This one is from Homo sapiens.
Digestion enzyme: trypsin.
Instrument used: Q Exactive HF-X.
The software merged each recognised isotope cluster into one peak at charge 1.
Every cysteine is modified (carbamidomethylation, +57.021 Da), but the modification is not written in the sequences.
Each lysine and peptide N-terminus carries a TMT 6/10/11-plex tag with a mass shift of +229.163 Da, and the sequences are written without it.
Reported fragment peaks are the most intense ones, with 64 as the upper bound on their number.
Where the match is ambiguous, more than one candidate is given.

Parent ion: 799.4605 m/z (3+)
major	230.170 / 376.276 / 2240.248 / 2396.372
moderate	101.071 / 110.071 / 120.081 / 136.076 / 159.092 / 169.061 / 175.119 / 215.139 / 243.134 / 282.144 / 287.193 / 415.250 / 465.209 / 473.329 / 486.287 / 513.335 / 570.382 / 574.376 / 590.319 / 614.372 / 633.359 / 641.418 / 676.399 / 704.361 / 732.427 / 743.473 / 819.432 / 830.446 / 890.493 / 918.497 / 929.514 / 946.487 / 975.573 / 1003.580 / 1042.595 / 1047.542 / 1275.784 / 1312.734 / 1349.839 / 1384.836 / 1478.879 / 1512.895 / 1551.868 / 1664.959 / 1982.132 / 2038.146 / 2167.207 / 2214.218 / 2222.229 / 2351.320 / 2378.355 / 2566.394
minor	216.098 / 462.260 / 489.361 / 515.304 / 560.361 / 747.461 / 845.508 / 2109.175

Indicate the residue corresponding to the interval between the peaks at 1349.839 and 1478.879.
A gap of 129.040 fits glutamate (E), residue mass 129.043.

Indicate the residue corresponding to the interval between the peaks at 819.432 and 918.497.
The gap is 99.065, which matches valine (V), residue mass 99.068.

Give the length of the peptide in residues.
18 residues.

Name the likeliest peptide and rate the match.
GQAFVIFKEVSSATNALR - fairly high, 95%

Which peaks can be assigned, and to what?
imm. Q at 101.07; imm. F at 120.08; y1 at 175.12; cleaved tag at 230.17; b1 at 287.19; b2 at 415.25; b3 at 486.29; b4 at 633.36; b5 at 732.43; IFKE internal at 747.46; y8 at 819.43; b6 at 845.51; y9 at 918.50; y10 at 1047.54; b8 at 1349.84; b9 at 1478.88; y12 at 1551.87; b11 at 1664.96; y16 at 1982.13; b15 at 2038.15; b16 at 2109.18; precursor at 2396.37

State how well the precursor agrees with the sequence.
Theoretical m/z 799.4616; mass error -1.4 ppm.

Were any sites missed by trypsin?
Missed sites: 1, after K8.

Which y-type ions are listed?
y1, y8, y9, y10, y12 and y16.

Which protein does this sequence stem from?
U1 small nuclear ribonucleoprotein A (SNRPA, P09012), residues 53 to 70.